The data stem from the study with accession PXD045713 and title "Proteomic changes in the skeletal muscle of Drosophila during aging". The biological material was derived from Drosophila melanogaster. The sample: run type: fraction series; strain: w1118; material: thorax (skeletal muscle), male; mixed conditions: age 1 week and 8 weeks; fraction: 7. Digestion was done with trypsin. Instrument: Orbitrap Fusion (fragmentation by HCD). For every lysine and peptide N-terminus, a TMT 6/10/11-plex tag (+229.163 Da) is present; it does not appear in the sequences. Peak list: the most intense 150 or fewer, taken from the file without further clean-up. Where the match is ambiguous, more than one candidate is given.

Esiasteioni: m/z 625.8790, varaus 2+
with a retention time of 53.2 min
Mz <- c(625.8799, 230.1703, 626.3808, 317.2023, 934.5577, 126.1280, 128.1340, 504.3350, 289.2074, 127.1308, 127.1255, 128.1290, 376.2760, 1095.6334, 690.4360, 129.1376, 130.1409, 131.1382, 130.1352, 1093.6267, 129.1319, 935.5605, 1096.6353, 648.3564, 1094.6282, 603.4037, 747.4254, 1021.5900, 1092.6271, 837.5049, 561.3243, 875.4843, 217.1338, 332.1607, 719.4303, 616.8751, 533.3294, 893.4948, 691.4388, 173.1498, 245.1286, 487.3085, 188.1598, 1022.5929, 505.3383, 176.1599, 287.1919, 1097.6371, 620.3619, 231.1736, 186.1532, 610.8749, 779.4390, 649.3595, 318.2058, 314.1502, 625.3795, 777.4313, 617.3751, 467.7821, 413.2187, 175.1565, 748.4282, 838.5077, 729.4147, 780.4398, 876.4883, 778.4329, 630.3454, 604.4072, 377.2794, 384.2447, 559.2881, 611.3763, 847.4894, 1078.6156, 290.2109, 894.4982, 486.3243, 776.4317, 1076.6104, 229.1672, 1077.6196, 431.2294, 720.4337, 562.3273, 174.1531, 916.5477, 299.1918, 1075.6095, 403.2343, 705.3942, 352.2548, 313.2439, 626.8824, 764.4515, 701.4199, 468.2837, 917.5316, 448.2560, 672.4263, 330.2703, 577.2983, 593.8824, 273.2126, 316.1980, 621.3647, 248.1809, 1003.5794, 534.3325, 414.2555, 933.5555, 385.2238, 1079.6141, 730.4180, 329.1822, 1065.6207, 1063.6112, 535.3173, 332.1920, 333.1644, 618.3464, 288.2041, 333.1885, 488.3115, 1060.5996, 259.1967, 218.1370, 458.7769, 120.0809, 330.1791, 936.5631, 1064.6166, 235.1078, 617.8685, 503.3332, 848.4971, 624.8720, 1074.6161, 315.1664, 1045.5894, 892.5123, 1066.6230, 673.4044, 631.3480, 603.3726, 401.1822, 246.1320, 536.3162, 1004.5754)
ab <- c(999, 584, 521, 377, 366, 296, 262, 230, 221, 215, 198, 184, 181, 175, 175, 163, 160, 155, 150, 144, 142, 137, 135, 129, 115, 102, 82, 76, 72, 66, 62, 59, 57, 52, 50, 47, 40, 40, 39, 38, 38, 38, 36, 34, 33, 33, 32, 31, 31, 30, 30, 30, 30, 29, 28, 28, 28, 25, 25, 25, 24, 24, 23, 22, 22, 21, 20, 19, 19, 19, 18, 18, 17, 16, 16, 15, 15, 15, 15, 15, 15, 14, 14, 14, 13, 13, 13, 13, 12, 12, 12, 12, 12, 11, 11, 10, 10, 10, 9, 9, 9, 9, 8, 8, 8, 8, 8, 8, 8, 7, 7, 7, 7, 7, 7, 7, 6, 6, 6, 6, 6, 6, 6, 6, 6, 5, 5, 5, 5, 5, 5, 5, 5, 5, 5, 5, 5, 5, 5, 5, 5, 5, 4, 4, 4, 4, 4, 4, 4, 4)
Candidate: SPFSVQK - 0.99
Theoretical neutral mass: 1249.7436 Da | Precursor mass error: -0.1 ppm | Explained intensity: 82% | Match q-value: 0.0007 | From protein: Paramyosin, short form (Prm, P35416) | Protein positions: 100-106 | Taxon: Drosophila melanogaster | Precursor neutral mass: 1249.743 Da | Order taken from the database: none
Peak identities: 376.2760 y_1, 504.3350 y_2, 603.4037 y_3, 690.4360 y_4, 837.5049 y_5, 934.5577 y_6, 467.7821 y_6²⁺, 317.2023 b_1, 414.2555 b_2, 561.3243 b_3, 648.3564 b_4, 747.4254 b_5, 875.4843 b_6, 486.3243 y_2-H2O, 487.3085 y_2-NH3, 672.4263 y_4-H2O, 673.4044 y_4-NH3, 916.5477 y_6-H2O, 917.5316 y_6-NH3, 458.7769 y_6-H2O²⁺, 630.3454 b_4-H2O, 729.4147 b_5-H2O, 289.2074 a_1, 533.3294 a_3, 620.3619 a_4, 719.4303 a_5, 847.4894 a_6, 616.8751 parent-H2O²⁺, 625.8799 parent²⁺, 217.1338 PF-CO internal, 235.1078 FS internal, 245.1286 PF internal, 314.1502 PFS-H2O internal, 315.1664 SVQ internal, 332.1607 PFS internal, 431.2294 PFSV internal, 559.2881 PFSVQ internal, 120.0809 imm F, 230.1703 cleaved tag, 126.1280 reporter, 127.1255 reporter, 127.1308 reporter, 128.1290 reporter, 128.1340 reporter, 129.1319 reporter, 129.1376 reporter, 130.1352 reporter, 130.1409 reporter, 131.1382 reporter, 218.1370 PF-CO internal isotope, 231.1736 cleaved tag isotope, 246.1320 PF internal isotope, 290.2109 a_1 isotope, 318.2058 b_1 isotope, 333.1644 PFS internal isotope, 377.2794 y_1 isotope, 468.2837 y_6²⁺ isotope, 488.3115 y_2-NH3 isotope, 505.3383 y_2 isotope, 534.3325 a_3 isotope, 562.3273 b_3 isotope, 604.4072 y_3 isotope, 617.3751 parent-H2O²⁺ isotope, 621.3647 a_4 isotope, 626.3808 parent²⁺ isotope, 626.8824 parent²⁺ 2nd isotope, 631.3480 b_4-H2O isotope, 649.3595 b_4 isotope, 691.4388 y_4 isotope, 720.4337 a_5 isotope, 730.4180 b_5-H2O isotope, 748.4282 b_5 isotope, 838.5077 y_5 isotope, 848.4971 a_6 isotope, 876.4883 b_6 isotope, 935.5605 y_6 isotope, 936.5631 y_6 2nd isotope